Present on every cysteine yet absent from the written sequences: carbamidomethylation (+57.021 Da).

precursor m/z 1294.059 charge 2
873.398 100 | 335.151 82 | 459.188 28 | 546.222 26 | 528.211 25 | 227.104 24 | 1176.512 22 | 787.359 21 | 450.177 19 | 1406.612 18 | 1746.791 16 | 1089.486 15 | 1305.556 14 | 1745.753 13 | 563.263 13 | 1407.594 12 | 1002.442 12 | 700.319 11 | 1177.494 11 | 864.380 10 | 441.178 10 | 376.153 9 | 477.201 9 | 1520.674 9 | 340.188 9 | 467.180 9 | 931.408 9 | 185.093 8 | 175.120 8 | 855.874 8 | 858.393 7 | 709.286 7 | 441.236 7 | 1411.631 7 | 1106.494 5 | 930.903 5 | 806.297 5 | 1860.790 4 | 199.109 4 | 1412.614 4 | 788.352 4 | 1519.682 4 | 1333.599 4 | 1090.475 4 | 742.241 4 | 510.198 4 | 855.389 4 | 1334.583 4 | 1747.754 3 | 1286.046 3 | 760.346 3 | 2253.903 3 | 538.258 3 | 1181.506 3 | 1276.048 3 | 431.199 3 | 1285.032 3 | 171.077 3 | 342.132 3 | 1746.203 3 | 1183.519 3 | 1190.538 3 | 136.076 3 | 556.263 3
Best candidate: [-17.0265]-QYTTSYDPELTESSGSASHIDCR
Estimated confidence: 99%
Alternatives: none close
Modifications: cyclisation to pyroglutamate on the N-terminus | Calculated monoisotopic mass: 2586.0816 Da | Bond coverage: 17 of 22 | Protein: Complement component C9 (C9, P02748) | Stretches of unproven order: Q1-T3, S5-Y6, P8-E9, G15-S16
Peak assignments:
- 175.12: y1+ +R
- 335.15: y2+ +C
- 450.18: y3+ +D
- 563.26: y4+ +I
- 700.32: y5+ +H
- 787.36: y6+ +S
- 858.39: y7+ +A
- 1002.44: y9+ +GS
- 1089.49: y10+ +S
- 1176.51: y11+ +S
- 1305.56: y12+ +E
- 1406.61: y13+ +T
- 1519.68: y14+ +L
- 760.35: y14++
- 1745.75: y16+ +PE
- 873.40: y16++
- 1860.79: y17+ +D
- 930.90: y17++
- 1106.49: y20++ +TSY
- 376.15: b3+ +[-17.0265]-QYT
- 477.20: b4+ +T
- 1181.51: b10+
- 864.38: y16-H2O++
- 459.19: b4-H2O+
- 546.22: b5-H2O+
- 709.29: b6-H2O+
- 1285.03: precursor-H2O++
- 199.11: int PE-CO
- 227.10: int PE
- 340.19: int PEL
- 342.13: int DPE
- 441.24: int PELT
- 467.18: int TSYD
- 136.08: immonium Y
- 931.41: y17++ 13C

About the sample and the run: The sample comes from Homo sapiens. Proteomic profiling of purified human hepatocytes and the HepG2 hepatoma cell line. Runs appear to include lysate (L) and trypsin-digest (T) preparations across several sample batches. Sample conditions: method: Q Exactive, LC-MS/MS. Fragmentation = HCD.